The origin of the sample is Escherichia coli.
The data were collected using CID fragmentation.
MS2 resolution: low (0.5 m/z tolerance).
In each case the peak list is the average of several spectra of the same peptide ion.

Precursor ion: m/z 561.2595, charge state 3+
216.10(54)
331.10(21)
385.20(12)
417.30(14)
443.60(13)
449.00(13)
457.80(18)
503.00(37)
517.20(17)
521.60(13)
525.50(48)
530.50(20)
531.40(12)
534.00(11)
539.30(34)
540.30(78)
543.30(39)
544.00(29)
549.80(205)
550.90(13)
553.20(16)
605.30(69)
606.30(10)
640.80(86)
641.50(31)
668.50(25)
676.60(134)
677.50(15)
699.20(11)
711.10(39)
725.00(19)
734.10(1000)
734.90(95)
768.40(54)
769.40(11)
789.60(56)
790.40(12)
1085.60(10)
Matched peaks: 605.30 y5; 768.40 y6; 503.00 y8^2; 640.80 y10^2; 676.60 y11^2; 734.10 y12^2; 216.10 b2; 331.10 b3; 539.30 b9^2; 606.30 y5 iso1; 769.40 y6 iso1
Hits: {"SQDAFEHVYGMLER": 0.99}
Modified residues: none
Theoretical neutral mass: 1680.7566 Da
From protein: Low molecular weight protein-tyrosine-phosphatase Etp (etp, P0ACZ2)
Location: 124-137
Species: Escherichia coli
Residues whose order the peaks leave open: S1-Q2, F5-E6, H7-V8, G10-R14